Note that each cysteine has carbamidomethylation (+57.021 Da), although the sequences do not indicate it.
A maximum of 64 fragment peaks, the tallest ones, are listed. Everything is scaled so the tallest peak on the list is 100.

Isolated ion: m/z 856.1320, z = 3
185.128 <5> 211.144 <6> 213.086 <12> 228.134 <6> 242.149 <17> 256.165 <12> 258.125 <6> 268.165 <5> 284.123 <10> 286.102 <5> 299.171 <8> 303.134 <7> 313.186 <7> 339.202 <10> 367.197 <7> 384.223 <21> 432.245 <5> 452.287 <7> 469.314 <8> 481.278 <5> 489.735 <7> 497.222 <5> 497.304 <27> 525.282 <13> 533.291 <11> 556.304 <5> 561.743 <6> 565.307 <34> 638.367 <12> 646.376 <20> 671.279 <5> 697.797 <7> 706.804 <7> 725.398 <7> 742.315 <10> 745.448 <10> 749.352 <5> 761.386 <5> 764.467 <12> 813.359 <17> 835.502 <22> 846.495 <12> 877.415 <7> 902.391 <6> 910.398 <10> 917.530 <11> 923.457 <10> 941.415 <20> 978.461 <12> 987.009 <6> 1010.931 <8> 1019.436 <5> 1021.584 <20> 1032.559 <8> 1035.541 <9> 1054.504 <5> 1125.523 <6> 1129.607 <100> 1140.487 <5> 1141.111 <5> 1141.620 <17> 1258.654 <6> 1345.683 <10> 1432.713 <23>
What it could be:
1. AALQLPGIAWISSEPDATVLTDVAK	0.99
PTMs: none
Calculated monoisotopic mass: 2565.3690 Da
Matched intensity: 69%
Cleavages seen: 18 of 24
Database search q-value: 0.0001
Order not shown by the fragments: A1-L3, G7-I8, D22-K25
Annotated peaks: 432.245 (y4), 533.291 (y5), 646.376 (y6), 745.448 (y7), 846.495 (y8), 917.530 (y9), 1032.559 (y10), 1129.607 (y11), 565.307 (y11^2+), 1258.654 (y12), 1345.683 (y13), 1432.713 (y14), 987.009 (y19^2+), 1035.541 (y20^2+), 256.165 (b3), 384.223 (b4), 497.304 (b5), 764.467 (b8), 835.502 (b9), 1021.584 (b10), 556.304 (y11-H2O^2+), 367.197 (b4-NH3), 469.314 (a5), 185.128 (int AL), 211.144 (int LP), 213.086 (int PD), 242.149 (int LQ), 258.125 (int AW), 268.165 (int LPG), 284.123 (int PDA), 313.186 (int ALQ), 339.202 (int QLP), 452.287 (int LQLP), 525.282 (int PGIAW), 638.367 (int PGIAWI)

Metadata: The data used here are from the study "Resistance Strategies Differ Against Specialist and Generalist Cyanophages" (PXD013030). The sample: organism: Synechococcus; treatment: uninfected. The digest was prepared with trypsin. Instrument used: Q Exactive. Fragmentation used: HCD.